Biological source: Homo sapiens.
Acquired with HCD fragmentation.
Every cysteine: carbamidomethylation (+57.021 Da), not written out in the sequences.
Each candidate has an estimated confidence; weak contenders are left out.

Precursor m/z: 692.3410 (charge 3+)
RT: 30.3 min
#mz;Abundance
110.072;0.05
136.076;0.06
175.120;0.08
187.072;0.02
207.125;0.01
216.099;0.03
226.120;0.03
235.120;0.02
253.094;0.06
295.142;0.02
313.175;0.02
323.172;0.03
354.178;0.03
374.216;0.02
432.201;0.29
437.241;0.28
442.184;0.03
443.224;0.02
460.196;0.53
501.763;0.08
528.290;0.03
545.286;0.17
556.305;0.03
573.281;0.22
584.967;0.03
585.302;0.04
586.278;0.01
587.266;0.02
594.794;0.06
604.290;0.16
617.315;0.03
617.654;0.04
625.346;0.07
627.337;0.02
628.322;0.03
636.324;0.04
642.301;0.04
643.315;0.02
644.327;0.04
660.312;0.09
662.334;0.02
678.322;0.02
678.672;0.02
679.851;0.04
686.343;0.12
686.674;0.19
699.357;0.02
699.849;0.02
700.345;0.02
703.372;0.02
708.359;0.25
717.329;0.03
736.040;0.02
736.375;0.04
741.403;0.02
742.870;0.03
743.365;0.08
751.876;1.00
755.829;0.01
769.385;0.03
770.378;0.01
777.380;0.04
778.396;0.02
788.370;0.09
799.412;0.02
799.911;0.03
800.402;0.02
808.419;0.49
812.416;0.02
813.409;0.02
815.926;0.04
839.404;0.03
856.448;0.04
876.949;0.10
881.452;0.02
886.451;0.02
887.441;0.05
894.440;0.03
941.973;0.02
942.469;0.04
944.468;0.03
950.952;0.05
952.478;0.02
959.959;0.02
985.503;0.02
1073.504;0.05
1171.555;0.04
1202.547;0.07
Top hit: [-17.0265]-QGGPHLSGAVGEEIRPSMNR
Confidence: near certain, 99%
Monoisotopic mass: 2074.0014 Da
Order not shown by the fragments: Q1-G2, I14-R15, P16-N19
Assignments:
175.12: y1+
604.29: y5+
437.24: y7++
501.76: y8++
594.79: y10++
644.33: y11++
679.85: y12++
708.36: y13++
751.88: y14++
808.42: y15++
876.95: y16++
617.32: y17+++
636.32: y18+++
460.20: b5+
573.28: b6+
660.31: b7+
717.33: b8+
788.37: b9+
887.44: b10+
944.47: b11+
1073.50: b12+
1202.55: b13+
736.38: b15++
950.95: b19++
586.28: y5-H2O+
587.27: y5-NH3+
743.37: y6-NH3+
856.45: y7-NH3+
1171.56: y10-NH3+
699.36: y13-H2O++
699.85: y13-NH3++
742.87: y14-H2O++
799.41: y15-H2O++
799.91: y15-NH3++
442.18: b5-H2O+
642.30: b7-H2O+
432.20: a5+
545.29: a6+
686.34: parent-H2O+++
686.67: parent-NH3+++
187.07: int GE
207.13: int PH-CO
216.10: int SGA
235.12: int PH
110.07: H immonium
617.65: y17+++ isotope
700.35: y13-NH3++ isotope